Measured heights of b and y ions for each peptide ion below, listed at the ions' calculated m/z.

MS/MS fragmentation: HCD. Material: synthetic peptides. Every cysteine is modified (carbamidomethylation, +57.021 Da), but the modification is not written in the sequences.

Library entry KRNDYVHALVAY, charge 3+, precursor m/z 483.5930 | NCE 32
	182.08 540 = y1+
	253.12 120 = y2+
	257.64 5 = b4++
	285.20 3 = b2+
	457.24 302 = b7++
	492.75 999 = b8++
	514.27 45 = b4+
	536.31 19 = y5+
	549.30 667 = b9++
	598.83 202 = b10++
	634.35 69 = b11++
	677.34 16 = b5+
	776.40 49 = b6+
	913.46 18 = b7+
	984.50 12 = b8+
	1097.59 5 = b9+

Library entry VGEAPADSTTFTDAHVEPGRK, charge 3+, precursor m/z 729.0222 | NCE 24
	157.10 75 = b2+
	286.14 142 = b3+
	357.18 280 = b4+
	411.73 6 = y7++
	447.25 29 = y8++
	454.23 12 = b5+
	457.29 44 = y4+
	504.76 3 = y9++
	525.27 14 = b6+
	555.29 7 = y10++
	586.33 26 = y5+
	628.82 11 = y11++
	640.29 10 = b7+
	679.35 13 = y12++
	685.40 12 = y6+
	727.33 2 = b8+
	729.87 180 = y13++
	750.83 5 = b15++
	773.39 61 = y14++
	800.37 5 = b16++
	822.46 6 = y7+
	830.90 57 = y15++
	864.89 4 = b17++
	866.42 57 = y16++
	893.50 17 = y8+
	914.94 999 = y17++
	950.46 116 = y18++
	1008.52 3 = y9+
	1014.98 34 = y19++
	1043.50 89 = y20++
	1109.57 5 = y10+
	1256.64 3 = y11+
	1292.56 5 = b13+
	1357.69 3 = y12+

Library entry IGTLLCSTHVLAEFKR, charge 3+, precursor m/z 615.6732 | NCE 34
	171.11 333 = b2+
	175.12 710 = y1+
	272.16 214 = b3+
	303.21 70 = y2+
	382.23 100 = y6++
	385.24 313 = b4+
	450.28 135 = y3+
	498.33 999 = b5+
	500.29 178 = y8++
	550.81 95 = y9++
	579.32 149 = y4+
	594.33 226 = y10++
	650.36 319 = y5+
	674.35 745 = y11++
	730.89 739 = y12++
	763.45 480 = y6+
	787.43 331 = y13++
	837.95 148 = y14++
	862.51 229 = y7+
	866.46 602 = y15++
	999.57 249 = y8+
	1100.62 135 = y9+
	1187.65 155 = y10+
	1347.68 190 = y11+
	1460.77 84 = y12+